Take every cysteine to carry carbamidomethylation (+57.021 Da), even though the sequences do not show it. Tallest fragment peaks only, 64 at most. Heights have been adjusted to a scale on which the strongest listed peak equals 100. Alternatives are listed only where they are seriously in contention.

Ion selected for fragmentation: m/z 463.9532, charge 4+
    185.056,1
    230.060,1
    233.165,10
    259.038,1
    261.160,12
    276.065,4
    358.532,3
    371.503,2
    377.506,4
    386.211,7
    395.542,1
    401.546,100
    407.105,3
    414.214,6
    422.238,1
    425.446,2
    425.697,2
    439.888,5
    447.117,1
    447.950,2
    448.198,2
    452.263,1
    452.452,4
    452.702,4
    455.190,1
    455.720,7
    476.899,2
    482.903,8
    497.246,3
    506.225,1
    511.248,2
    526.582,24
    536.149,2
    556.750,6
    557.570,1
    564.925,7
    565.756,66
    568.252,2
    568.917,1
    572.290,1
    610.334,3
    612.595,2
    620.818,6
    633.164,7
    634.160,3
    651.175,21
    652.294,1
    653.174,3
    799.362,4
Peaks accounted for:
* 358.532 = y9 3+
* 401.546 = y10 3+ +E
* 439.888 = y11 3+ +D
* 482.903 = y12 3+ +E
* 526.582 = y13 3+ +M
* 564.925 = y14 3+ +D
* 276.065 = b2 +CD
* 407.105 = b3 +M
* 536.149 = b4 +E
* 651.175 = b5 +D
* 633.164 = b5-H2O
Shortlist:
1) CDMEDERVVS(+27.99)SERGR (confidence 0.20)
2) CDMEDERVVSS(+27.99)ERGR (confidence 0.20)
Localization is not certain.
Precursor neutral mass: 1851.784 Da

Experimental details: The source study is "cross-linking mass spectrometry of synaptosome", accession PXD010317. Sample: Mus musculus. Sample conditions: run type: fraction series; strain: C57BL/6; material: hippocampus; extract: synaptosome fraction; treatment: DSSO cross-linking; fraction: SCX fraction 19. Peptides were produced with trypsin as the protease. The spectra come from LTQ Orbitrap Elite, and fragmentation was by CID.